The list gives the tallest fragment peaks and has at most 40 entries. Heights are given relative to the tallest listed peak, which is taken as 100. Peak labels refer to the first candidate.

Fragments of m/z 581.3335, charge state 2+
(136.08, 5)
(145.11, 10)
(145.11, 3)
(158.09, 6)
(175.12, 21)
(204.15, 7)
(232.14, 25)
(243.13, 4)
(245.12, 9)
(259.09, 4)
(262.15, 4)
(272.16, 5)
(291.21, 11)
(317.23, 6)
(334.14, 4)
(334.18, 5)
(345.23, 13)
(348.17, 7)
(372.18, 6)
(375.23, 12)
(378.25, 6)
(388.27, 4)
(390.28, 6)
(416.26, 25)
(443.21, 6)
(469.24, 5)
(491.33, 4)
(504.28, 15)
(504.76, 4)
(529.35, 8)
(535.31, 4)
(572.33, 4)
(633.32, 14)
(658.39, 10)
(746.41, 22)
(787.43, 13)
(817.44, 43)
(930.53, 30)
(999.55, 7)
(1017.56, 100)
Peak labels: [(175.12, "y1 +R"), (262.15, "y2 +S"), (375.23, "y3 +I"), (504.28, "y4 +E"), (633.32, "y5 +E"), (746.41, "y6 +L"), (817.44, "y7 +A"), (930.53, "y8 +I"), (232.14, "b1 +[iTRAQ4plex]-S"), (345.23, "b2 +I"), (416.26, "b3 +A"), (529.35, "b4 +L"), (658.39, "b5 +E"), (787.43, "b6 +E"), (158.09, "y1-NH3"), (245.12, "y2-NH3"), (204.15, "a1"), (317.23, "a2"), (572.33, "prec-H2O(2+)"), (243.13, "int(LE)"), (259.09, "int(EE)"), (372.18, "int(LEE)"), (443.21, "int(ALEE)"), (145.11, "cleaved tag")]
Sequence: [iTRAQ4plex]-SIALEEISR
Assignment confidence: confident, 99%
Other contenders: n/a
Modifications: an iTRAQ 4-plex tag on the N-terminus
Share of listed intensity explained: 64%
Bond coverage: 8 of 8
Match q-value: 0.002
From protein: Short-chain specific acyl-CoA dehydrogenase, mitochondrial (Acads, Q07417)
Location: 99-107
Organism: Mus musculus
Precursor neutral mass: 1160.652 Da
Specificity: one end was not made by the enzyme

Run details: The sample comes from Mus musculus. Peptides were generated by digestion with trypsin. Tandem mass spectra were obtained on Q Exactive.